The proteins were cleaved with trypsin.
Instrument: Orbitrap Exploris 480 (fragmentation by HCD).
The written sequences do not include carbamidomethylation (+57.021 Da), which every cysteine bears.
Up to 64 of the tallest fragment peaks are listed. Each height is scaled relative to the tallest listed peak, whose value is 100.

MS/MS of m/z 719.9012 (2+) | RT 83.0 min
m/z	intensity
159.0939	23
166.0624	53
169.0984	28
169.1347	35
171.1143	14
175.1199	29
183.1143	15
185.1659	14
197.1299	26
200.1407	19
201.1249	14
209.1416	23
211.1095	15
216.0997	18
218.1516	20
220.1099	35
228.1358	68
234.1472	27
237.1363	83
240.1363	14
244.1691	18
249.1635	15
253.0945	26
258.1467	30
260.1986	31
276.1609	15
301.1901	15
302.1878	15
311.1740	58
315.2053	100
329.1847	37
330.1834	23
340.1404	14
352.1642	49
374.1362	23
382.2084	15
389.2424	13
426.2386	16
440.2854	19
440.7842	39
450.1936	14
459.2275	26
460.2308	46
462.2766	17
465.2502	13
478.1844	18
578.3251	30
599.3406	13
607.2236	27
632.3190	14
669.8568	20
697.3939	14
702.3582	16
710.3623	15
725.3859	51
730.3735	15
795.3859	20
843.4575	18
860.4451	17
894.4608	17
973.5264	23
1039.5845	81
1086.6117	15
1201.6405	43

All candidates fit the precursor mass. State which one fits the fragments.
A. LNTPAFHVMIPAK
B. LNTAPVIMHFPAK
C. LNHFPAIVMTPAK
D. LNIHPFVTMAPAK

It's B: LNTAPVIMHFPAK. Matching the b and y ions to the spectrum gives 5 for A, 9 for B, 3 for C and 3 for D.

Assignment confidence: 99%
What each peak is: y2 (218.1516), y3 (315.2053), y4 (462.2766), y5 (599.3406), y6 (730.3735), y7 (843.4575), y9 (1039.5845), b2 (228.1358), b3 (329.1847), y2-17 (201.1249), b2-17 (211.1095), b3-18 (311.1740), b4-18 (382.2084), a2 (200.1407), a3 (301.1901), PVIMHF internal (725.3859)